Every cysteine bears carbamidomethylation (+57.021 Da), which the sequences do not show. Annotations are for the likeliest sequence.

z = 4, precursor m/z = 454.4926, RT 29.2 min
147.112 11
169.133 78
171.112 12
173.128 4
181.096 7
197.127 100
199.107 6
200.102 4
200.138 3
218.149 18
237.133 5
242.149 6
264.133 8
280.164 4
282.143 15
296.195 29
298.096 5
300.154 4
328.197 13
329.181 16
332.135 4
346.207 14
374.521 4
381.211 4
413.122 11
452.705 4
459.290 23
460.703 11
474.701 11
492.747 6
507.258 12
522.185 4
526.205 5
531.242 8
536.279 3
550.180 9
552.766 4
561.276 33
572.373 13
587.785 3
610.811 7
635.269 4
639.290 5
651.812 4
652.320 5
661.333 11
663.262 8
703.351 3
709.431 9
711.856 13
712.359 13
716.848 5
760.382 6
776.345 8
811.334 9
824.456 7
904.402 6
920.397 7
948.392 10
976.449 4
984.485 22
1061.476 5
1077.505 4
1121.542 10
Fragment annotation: 147.112 = y1 +K; 218.149 = y2 +A; 346.207 = y3 +Q; 459.290 = y4 +I; 572.373 = y5 +L; 709.431 = y6 +H; 824.456 = y7 +D; 984.485 = y8 +C; 492.747 = y8 2+; 1121.542 = y9 +H; 561.276 = y9 2+; 374.521 = y9 3+; 610.811 = y10 2+ +V; 661.333 = y11 2+ +T; 711.856 = y12 2+ +T; 760.382 = y13 2+ +P; 507.258 = y13 3+; 197.127 = b2 +[Delta:H(2)C(2)]-VA; 296.195 = b3 +V; 200.138 = y2-H2O; 328.197 = y3-H2O; 329.181 = y3-NH3; 552.766 = y9-NH3 2+; 703.351 = y12-NH3 2+; 169.133 = a2; 171.112 = AV internal; 181.096 = PT-H2O internal; 199.107 = PT internal; 200.102 = QA internal; 237.133 = VH internal; 242.149 = IQ internal; 282.143 = PTT-H2O internal; 298.096 = HC internal; 300.154 = PTT internal; 413.122 = HCD internal; 526.205 = CDHL internal; 536.279 = PTTVH internal; 550.180 = HCDH internal; 712.359 = y12 2+ M+1
Shortlist:
1) [Delta:H(2)C(2)]-VAVPTTVHCDHLIQAK - 80%

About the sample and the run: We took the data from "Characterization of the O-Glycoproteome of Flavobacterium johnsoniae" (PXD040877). The sample analysed here came from Flavobacterium johnsoniae UW101. Recorded for this sample: strain: UW101; material: soluble fraction; extract: SDS-PAGE gel bands, trypsin digest. Digestion of the proteins employed trypsin. Instrument | Orbitrap Fusion Lumos.